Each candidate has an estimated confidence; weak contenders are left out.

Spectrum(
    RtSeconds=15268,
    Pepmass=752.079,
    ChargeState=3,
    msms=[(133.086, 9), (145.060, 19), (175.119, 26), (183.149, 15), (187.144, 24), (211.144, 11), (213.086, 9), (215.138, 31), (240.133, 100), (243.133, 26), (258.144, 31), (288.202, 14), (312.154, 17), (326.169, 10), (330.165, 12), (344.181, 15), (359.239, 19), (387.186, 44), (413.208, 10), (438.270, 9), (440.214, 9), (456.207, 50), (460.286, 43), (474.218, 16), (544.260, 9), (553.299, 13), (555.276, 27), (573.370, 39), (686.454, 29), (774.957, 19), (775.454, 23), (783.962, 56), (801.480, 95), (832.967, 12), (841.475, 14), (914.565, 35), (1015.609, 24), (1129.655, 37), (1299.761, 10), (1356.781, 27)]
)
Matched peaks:
b1 145.060
y1 175.119
int PL-CO 183.149
int TI-CO 187.144
int PL 211.144
int DP 213.086
int TI 215.138
b2-H2O 240.133
int LE 243.133
b2 258.144
y2 288.202
int VDP 312.154
int DPL 326.169
int LES 330.165
y3 359.239
b3 387.186
int PLGGL 438.270
b4-H2O 456.207
y4 460.286
b4 474.218
b5-H2O 555.276
y5 573.370
y6 686.454
y15-H2O^2+ 774.957
y15-NH3^2+ 775.454
y15^2+ 783.962
y7 801.480
y16-NH3^2+ 832.967
y16^2+ 841.475
y8 914.565
y9 1015.609
y10 1129.655
y12 1299.761
y13 1356.781
ID: [+43.0058]-TLESVDPLGGLNTIDILTAIR
How sure: 99%
Close rivals: nothing close
Calculated monoisotopic mass: 2253.2216 Da
Explained intensity: 94%
Backbone bonds with an ion: 18 of 20
Organism: Homo sapiens
Observed mass: 2253.215 Da
Stretches of unproven order: P7-L8, G10-L11

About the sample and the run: This one is from Homo sapiens. Recorded for this sample: material: cell line; strain: 59M. Peptides were produced with trypsin as the protease. Method used for fragmentation: HCD.